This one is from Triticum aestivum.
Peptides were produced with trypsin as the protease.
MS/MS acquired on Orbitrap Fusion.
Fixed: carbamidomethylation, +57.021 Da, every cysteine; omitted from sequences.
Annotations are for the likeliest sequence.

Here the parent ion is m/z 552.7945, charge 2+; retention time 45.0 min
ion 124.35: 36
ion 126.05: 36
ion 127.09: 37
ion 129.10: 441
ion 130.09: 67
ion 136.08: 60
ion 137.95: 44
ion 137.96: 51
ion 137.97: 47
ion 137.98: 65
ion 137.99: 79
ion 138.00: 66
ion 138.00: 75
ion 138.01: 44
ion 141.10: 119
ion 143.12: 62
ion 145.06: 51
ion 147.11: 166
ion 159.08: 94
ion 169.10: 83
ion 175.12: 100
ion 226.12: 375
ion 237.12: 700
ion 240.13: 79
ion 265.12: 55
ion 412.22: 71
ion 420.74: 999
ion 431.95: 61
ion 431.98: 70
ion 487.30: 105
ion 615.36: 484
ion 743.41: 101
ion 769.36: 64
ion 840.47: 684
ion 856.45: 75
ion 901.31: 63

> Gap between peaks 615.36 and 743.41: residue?
A difference of 128.05 is observed; it matches glutamine (Q), residue mass 128.06.

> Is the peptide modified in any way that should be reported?
Nope.

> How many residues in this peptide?
It has 10 residues.

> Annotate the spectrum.
- y1 +R, 175.12
- y5, 487.30
- y6 +Q, 615.36
- y7 +Q, 743.41
- y8 +P, 840.47
- y8++, 420.74
- b2 +TY, 265.12
- y8-NH3++, 412.22
- a2, 237.12
- int PQ, 226.12
- imm Y, 136.08

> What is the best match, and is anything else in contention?
TYPQQAGAIR, 0.99

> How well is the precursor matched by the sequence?
The m/z calculates to 552.7935, so the error is +1.9 ppm.